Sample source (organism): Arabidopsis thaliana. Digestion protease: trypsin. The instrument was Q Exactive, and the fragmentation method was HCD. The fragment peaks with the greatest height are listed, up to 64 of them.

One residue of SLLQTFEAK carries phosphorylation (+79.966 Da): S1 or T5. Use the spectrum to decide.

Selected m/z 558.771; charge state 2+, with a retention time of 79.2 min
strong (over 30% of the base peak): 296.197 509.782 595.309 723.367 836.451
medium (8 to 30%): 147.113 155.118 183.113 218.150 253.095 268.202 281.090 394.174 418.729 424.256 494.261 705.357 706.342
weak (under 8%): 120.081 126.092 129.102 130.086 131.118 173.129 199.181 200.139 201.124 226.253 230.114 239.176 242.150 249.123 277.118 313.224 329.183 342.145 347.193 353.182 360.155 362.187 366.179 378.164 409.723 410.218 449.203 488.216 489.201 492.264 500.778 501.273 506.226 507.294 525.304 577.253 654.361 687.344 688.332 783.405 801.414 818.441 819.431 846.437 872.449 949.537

S1 is the site: S[Phospho]LLQTFEAK. When tested against y5 at 595.309, y6 at 723.367 and y7 at 836.451, the placement at S1 holds and the placement at T5 does not.

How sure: 99%
Identified fragments:
ion	m/z
prec-H3PO4 2+	509.78
y6	723.37
b3-H3PO4	296.20
y5	595.31
y7	836.45
y6-NH3	706.34
y2	218.15
b2-H3PO4	183.11
y6-H2O	705.36
y7 2+	418.73
y4	494.26
b3	394.17
a2	253.10
y1	147.11
b2	281.09
b4-H3PO4	424.26
y1-H2O	129.10
b7-H3PO4	801.41
y3	347.19
internal LQ	242.15
y8	949.54
internal QTFE	506.23
immonium F	120.08
y3-H2O	329.18
y7-H2O 2+	409.72
y7-NH3 2+	410.22
b5-H3PO4	525.30
a3	366.18
b8-H3PO4	872.45
y2-H2O	200.14
internal QT	230.11
y1-NH3	130.09
y6-H2O 2+	353.18
internal TFE	378.16
internal FE	277.12
y7-NH3	819.43
y7-H2O	818.44
internal TFEA	449.20
y6 2+	362.19
internal TF	249.12
internal TFE-H2O	360.16
y2-NH3	201.12